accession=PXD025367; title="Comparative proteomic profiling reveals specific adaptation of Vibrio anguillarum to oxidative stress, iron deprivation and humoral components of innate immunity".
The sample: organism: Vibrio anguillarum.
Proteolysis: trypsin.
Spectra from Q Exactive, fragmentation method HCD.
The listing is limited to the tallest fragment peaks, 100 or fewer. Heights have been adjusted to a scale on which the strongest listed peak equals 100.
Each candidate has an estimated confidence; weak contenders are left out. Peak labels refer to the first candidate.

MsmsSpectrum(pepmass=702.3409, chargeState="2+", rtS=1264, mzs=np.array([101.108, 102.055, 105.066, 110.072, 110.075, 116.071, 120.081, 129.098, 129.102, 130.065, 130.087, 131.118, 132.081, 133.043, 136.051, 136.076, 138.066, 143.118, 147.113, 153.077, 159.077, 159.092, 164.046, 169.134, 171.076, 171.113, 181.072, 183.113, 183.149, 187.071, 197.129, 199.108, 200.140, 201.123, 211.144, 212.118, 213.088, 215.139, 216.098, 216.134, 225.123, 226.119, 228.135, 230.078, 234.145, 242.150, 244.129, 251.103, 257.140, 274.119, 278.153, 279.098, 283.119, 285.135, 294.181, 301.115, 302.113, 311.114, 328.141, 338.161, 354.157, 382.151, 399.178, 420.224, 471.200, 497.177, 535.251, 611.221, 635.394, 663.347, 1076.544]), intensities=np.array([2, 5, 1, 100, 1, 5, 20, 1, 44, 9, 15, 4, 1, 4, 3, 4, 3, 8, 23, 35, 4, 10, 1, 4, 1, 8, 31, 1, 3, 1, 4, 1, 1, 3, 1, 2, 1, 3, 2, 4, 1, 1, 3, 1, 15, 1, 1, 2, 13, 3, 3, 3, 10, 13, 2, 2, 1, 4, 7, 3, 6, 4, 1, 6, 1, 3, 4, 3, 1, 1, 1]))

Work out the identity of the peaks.
| m/z | ion |
|---|---|
| 101.108 | imm. K |
| 110.072 | imm. H |
| 120.081 | imm. F |
| 129.102 | y1-H2O |
| 130.087 | y1-NH3 |
| 147.113 | y1 |
| 153.077 | a1 |
| 159.077 | internal-AD-CO |
| 159.092 | imm. W |
| 181.072 | b1 |
| 187.071 | internal-AD |
| 200.140 | internal-NI-CO |
| 216.134 | y2-H2O |
| 228.135 | internal-NI |
| 230.078 | internal-DN |
| 234.145 | y2 |
| 244.129 | internal-KD |
| 274.119 | internal-WS |
| 301.115 | internal-ADN |
| 302.113 | internal-DW |
| 328.141 | b2 |
| 399.178 | b3 |
| 420.224 | y3 |
| 535.251 | y4 |
| 611.221 | b5-NH3 |
| 663.347 | y5 |
| 1076.544 | y9 |

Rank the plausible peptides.
(carb)-HFADNIKDWSK
Conf.: 0.90

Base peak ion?
m/z 110.072, ion imm. H, the immonium ion of histidine.